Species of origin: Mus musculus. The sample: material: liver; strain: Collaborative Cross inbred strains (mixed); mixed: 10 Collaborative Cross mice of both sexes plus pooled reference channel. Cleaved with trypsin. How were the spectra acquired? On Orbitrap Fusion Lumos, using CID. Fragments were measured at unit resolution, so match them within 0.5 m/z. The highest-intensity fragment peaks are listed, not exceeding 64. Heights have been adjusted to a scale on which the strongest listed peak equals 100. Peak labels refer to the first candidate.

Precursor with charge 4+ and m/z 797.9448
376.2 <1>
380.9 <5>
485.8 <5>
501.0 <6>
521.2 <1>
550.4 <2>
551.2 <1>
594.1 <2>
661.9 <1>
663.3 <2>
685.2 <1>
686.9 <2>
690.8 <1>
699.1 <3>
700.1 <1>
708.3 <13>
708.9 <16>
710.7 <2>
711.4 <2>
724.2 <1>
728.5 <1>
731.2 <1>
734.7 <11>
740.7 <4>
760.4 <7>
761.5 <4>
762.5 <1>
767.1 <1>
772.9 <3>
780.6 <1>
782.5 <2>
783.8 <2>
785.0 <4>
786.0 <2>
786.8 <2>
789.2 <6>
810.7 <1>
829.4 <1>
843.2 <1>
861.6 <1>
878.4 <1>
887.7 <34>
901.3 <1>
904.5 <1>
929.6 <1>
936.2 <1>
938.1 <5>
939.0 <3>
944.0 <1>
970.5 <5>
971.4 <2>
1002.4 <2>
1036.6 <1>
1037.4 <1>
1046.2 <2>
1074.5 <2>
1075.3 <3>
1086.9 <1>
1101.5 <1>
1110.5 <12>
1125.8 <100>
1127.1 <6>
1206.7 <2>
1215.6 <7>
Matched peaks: 663.3: y4; 760.4: y5; 380.9: y5++; 970.5: y7; 485.8: y7++; 887.7: y16++; 938.1: y17++; 708.3: b12++; 1074.5: b20++; 1110.5: b21++; 761.5: y5 isotope; 971.4: y7 isotope
Top hit: [+229.1629]-LSAAISEVVSQTPAPSTHAAAPLPGTEK[+229.1629]
Probability correct: 0.90
Modified residues: a TMT 6/10/11-plex tag on the N-terminus and a TMT 6/10/11-plex tag on K28
Chemical formula: C135[13C]8H236N34[15N]2O45
Backbone bonds with an ion: 6 of 27
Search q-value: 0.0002
From protein: Calpastatin (Cast, Q8CE04)
Protein positions: 530-557
Protein's organism: Mus musculus
Order not fixed by the main ion series: L1-Q11, P13-A20, P22-L23, G25-K28